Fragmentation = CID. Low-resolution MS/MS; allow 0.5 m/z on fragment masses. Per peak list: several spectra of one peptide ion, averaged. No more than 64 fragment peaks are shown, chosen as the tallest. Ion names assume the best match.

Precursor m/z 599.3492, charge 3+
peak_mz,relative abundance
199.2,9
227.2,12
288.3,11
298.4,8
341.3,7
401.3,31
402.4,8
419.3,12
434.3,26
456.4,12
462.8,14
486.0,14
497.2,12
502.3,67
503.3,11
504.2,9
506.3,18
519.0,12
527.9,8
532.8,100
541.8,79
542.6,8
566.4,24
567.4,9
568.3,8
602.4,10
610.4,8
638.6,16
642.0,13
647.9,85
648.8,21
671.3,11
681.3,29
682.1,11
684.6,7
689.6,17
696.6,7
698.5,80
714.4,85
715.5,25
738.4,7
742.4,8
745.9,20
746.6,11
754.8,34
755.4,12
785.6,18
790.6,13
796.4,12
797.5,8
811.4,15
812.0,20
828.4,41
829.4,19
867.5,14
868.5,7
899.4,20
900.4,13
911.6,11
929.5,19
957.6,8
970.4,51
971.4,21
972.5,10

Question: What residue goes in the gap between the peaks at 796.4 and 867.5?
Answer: A difference of 71.1 is observed; it matches alanine (A), residue mass 71.0.

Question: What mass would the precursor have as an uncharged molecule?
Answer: Neutral mass = 3 × (m/z − 1.00728) = 1795.026 Da.

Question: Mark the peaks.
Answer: 288.3 [y(2)], 401.3 [y(3)], 402.4 [y(3) M+1], 434.3 [b(7)(2+)], 462.8 [b(8)(2+)], 497.2 [b(9)-H2O(2+)], 502.3 [y(4)], 503.3 [y(4) M+1], 506.3 [b(9)(2+)], 532.8 [b(10)-H2O(2+)], 541.8 [b(10)(2+)], 610.4 [b(5)], 647.9 [b(12)(2+)], 698.5 [b(13)(2+)], 714.4 [y(6)], 715.5 [y(6) M+1], 745.9 [b(14)-H2O(2+)], 754.8 [b(14)(2+)], 785.6 [y(7)], 796.4 [b(6)], 811.4 [b(15)(2+)], 867.5 [b(7)], 868.5 [b(7) M+1], 929.5 [y(9)]

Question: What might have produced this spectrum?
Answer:
* WRPVAWAGSALVTILR - 0.99

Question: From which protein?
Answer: Arginine ABC transporter permease protein ArtQ (artQ, P0AE34), residues 40 to 55.